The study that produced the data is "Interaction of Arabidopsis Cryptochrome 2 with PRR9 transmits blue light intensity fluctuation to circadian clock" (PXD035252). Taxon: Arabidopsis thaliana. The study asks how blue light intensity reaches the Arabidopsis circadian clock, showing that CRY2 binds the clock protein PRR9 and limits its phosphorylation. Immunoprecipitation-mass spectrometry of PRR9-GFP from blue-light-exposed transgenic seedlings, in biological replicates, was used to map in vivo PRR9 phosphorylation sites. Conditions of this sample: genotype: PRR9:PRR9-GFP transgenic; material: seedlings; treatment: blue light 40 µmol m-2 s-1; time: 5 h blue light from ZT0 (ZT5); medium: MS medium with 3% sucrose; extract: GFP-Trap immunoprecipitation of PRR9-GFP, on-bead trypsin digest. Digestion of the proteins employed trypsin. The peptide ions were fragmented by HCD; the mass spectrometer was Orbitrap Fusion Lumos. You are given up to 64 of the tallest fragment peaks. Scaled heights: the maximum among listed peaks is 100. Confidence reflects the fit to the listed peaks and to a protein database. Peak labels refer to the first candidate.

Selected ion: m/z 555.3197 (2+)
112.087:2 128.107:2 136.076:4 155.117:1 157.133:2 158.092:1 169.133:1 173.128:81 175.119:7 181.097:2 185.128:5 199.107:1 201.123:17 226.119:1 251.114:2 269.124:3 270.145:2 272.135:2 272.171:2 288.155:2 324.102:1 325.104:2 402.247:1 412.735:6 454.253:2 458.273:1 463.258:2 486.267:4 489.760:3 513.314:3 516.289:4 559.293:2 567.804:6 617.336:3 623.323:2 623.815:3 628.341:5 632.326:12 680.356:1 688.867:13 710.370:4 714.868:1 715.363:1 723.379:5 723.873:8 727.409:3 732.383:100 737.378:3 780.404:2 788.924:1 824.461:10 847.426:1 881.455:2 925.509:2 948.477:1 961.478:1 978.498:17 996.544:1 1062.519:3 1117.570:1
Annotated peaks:
y_1: 175.119
y_2: 272.171
y_4: 513.314
y_5: 628.341
y_6: 727.409
y_7: 824.461
y_7 2+: 412.735
y_8: 925.509
y_8 2+: 463.258
y_9: 996.544
b_2: 185.128
y_1-NH3: 158.092
y_8-H2O 2+: 454.253
a_2: 157.133
Imm-R-NH3: 112.087
Candidate: IATPVDQLPR
Probability correct: 0.90
Calculated monoisotopic mass: 1108.6241 Da | Error: +0.7 ppm | Residues the ladder does not order: Q7-L8
Probably mixed in: SLSIERPTYTNLNR (3+), giving b_2 201.123, b_3 288.155, y_3 402.247, y_4 516.289, y_5 617.336, y_6 780.404, y_8 978.498